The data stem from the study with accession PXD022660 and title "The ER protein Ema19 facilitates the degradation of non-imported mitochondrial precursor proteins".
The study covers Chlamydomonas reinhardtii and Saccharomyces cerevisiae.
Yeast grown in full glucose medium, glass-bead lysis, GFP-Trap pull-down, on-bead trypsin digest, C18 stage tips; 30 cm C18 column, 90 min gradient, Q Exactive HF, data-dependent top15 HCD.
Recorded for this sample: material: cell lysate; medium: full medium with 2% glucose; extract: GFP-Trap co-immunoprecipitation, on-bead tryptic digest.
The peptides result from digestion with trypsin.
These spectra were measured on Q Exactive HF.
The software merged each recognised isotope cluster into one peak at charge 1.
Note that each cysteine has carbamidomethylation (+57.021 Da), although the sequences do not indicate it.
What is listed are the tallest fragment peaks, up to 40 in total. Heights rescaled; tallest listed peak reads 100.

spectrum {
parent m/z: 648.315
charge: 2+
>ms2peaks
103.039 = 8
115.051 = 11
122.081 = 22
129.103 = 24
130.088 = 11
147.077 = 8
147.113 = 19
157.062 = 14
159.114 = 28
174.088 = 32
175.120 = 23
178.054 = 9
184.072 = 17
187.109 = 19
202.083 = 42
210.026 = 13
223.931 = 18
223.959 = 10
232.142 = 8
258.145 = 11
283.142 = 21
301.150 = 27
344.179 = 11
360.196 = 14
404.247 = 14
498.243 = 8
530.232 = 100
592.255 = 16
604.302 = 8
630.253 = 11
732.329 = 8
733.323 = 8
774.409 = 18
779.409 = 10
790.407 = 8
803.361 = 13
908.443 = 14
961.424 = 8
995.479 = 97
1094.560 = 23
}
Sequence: NSVSENNFKEK (0.99)
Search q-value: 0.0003 | Protein: Heat shock protein SSA4 (SSA4, P22202) | Protein positions: 549-559 | Taxon: Saccharomyces cerevisiae | Stretches of unproven order: N1-S2, N6-F8, K9-E10
Peak assignments: 995.479: y8; 202.083: b2; 174.088: a2; 159.114: internal-SV-CO; 301.150: b3; 129.103: y1-H2O; 1094.560: y9; 283.142: b3-H2O; 147.113: y1; 187.109: internal-SV; 184.072: b2-H2O; 908.443: y7; 404.247: y3; 130.088: y1-NH3; 258.145: y2-H2O; 779.409: y6; 498.243: y8²⁺